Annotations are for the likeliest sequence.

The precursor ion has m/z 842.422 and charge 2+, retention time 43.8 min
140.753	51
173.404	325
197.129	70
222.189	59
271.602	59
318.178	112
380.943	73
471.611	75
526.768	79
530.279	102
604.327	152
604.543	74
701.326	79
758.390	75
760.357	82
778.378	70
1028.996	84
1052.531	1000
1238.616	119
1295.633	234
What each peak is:
1052.531  y10
1295.633  y12
1238.616  y11
526.768  y10 2+
Call: GIFAGWPESSYTLAGK
Reliability: fairly high
Modifications: none
Elemental formula: C79H114N18O23
Bond coverage: 3 of 15
Protein match: Penicillin-binding protein PbpB (pbpB1, A0A0D8FXR8)
Location: 559-574
Taxon: Ferrimicrobium acidiphilum
Observed mass: 1682.829 Da
Peptide ends: one end was not made by the enzyme
Stretches of unproven order: G1-A4, P7-K16

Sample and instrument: Biological source: Ferrimicrobium acidiphilum DSM 19497. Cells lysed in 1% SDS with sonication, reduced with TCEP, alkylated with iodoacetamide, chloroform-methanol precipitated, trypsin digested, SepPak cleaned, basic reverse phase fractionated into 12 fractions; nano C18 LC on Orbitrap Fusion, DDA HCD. Sample conditions: strain: DSM 19497; material: cells. The peptides come from proteins digested with trypsin. Fragmentation by HCD; spectra measured on Orbitrap Fusion.